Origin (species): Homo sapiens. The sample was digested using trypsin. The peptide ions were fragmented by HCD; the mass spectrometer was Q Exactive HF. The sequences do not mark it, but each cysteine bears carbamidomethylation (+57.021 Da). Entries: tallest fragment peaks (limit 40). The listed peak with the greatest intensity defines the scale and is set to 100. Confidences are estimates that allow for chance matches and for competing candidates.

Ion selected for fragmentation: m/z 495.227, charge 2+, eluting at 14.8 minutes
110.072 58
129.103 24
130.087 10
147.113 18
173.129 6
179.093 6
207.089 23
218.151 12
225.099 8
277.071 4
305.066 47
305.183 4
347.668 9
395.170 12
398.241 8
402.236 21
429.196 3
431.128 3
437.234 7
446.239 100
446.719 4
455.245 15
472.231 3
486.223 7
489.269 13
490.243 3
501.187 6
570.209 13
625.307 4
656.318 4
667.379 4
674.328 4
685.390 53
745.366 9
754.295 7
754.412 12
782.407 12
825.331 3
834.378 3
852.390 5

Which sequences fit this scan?
HS(ph)PVSPSAK (prob. 99%)

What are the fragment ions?
110.072 is imm(H); 129.103 is y1-H2O; 130.087 is y1-NH3; 147.113 is y1; 207.089 is b2-H3PO4; 218.151 is y2; 277.071 is a2; 305.066 is b2; 305.183 is y3; 402.236 is y4; 446.239 is parent-H3PO4^2; 486.223 is parent-H2O^2; 489.269 is y5; 490.243 is b5-H3PO4; 501.187 is b4; 570.209 is b5-H2O; 667.379 is y7-H2O; 674.328 is b7-H3PO4; 685.390 is y7; 745.366 is b8-H3PO4; 754.295 is b7-H2O; 754.412 is y8-H3PO4; 825.331 is b8-H2O; 834.378 is y8-H2O; 852.390 is y8

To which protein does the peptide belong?
Ankyrin-2 (ANK2, Q01484), residues 1854 to 1862.

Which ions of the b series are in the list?
b2 and b4.